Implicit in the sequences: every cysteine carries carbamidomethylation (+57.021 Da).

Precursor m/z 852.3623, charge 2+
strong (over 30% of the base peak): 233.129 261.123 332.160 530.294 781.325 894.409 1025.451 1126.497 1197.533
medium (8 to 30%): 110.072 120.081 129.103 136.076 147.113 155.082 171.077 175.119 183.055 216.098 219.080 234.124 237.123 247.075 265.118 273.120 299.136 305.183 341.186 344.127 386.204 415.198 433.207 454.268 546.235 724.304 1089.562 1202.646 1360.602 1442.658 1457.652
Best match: DMPYATMLGSQCSSR
Match confidence: confident
Formula: C68H110N20O25S3; Theoretical neutral mass: 1702.7113 Da; Mass error: -0.7 ppm; Intensity explained: 68%; Residues whose order the peaks leave open: D1-M2, S10-S14
Matched peaks:
136.076  Y immonium
175.119  y1
216.098  internal-SQ
219.080  a2
233.129  internal-PY-28
247.075  b2
261.123  internal-PY
273.120  internal-GSQ
332.160  y3-17
344.127  b3
386.204  internal-LGSQ
433.207  internal-PYAT
724.304  y6
781.325  y7
894.409  y8
1025.451  y9
1126.497  y10
1197.533  y11
1360.602  y12
1457.652  y13

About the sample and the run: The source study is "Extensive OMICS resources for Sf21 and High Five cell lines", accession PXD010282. Organisms in this study: Spodoptera frugiperda and Trichoplusia ni. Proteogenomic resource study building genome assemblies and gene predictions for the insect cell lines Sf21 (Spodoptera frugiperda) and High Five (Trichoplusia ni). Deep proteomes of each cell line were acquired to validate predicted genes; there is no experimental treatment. Peptides were produced with trypsin as the protease. The software merged each recognised isotope cluster into one peak at charge 1.